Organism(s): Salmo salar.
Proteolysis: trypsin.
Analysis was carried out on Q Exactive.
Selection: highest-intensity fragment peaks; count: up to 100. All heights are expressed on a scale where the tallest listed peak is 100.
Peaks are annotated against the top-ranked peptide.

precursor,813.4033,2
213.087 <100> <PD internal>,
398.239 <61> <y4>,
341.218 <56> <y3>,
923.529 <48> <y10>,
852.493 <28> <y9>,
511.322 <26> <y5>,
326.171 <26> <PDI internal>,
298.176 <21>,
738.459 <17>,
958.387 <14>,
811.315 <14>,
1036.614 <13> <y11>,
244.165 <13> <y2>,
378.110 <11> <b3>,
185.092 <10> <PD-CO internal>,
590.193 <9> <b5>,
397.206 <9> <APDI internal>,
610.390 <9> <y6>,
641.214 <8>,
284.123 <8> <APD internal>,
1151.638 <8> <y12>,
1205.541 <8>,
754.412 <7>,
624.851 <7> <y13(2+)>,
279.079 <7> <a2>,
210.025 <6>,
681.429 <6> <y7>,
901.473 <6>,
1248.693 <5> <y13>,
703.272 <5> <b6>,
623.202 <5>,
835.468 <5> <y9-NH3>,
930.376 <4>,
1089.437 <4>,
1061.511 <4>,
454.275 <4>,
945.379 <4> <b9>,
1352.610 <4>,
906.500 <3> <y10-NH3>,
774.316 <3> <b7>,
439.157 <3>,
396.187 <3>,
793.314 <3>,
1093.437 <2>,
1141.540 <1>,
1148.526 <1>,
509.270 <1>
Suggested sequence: C[Pyro-carbamidomethyl]YAPDIANGAVIGPPK
Match probability: 70%
Lower-ranked matches: another sequence or form (prob. 30%)
Precursor neutral mass: 1624.792 Da